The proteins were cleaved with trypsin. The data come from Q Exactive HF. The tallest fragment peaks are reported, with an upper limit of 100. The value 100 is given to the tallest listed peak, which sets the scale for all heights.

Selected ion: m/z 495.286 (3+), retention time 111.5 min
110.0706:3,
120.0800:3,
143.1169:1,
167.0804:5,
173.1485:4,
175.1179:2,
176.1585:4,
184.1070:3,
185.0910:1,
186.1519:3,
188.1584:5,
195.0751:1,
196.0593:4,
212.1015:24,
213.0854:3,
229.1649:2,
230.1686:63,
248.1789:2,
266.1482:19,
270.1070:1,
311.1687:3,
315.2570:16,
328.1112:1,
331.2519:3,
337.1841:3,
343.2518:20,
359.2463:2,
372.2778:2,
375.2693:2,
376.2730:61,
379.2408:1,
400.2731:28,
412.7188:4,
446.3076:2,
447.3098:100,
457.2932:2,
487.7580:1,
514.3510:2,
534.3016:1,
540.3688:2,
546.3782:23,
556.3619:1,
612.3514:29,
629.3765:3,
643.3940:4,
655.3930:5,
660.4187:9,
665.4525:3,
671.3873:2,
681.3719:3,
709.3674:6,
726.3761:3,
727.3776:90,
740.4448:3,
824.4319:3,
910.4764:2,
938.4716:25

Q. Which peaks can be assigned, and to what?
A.
mz,ion
184.1070,internal PN-CO
185.0910,internal PD-CO
212.1015,internal PN
213.0854,internal PD
230.1686,intact tag
270.1070,internal GPD
311.1687,internal PNV
315.2570,a1
328.1112,internal PDD
343.2518,b1
359.2463,y1-NH3
372.2778,a2
376.2730,y1
379.2408,y5++
400.2731,b2
447.3098,y2
546.3782,y3
612.3514,b4
643.3940,y4-NH3
660.4187,y4
709.3674,b5-H2O
727.3776,b5
740.4448,y5-NH3
824.4319,b6
910.4764,a7
938.4716,b7

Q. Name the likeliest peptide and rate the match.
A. [TMT6plex]-LGPDDPNVAK[TMT6plex]
Probability: 99%
Not ruled out: none in contention

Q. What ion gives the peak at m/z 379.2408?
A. Ion: y5++. m/z: 379.2408. Corresponds to the last 5 residues (PNVAK), charge 2+.

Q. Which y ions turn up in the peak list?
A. y1, y2, y3, y4 and y5.

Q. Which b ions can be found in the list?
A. b1, b2, b4, b5, b6 and b7.

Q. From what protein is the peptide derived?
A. Kinesin light chain 2 (Klc2, O88448, Mus musculus), residues 357 to 366 (other genes whose proteins hold it: 4).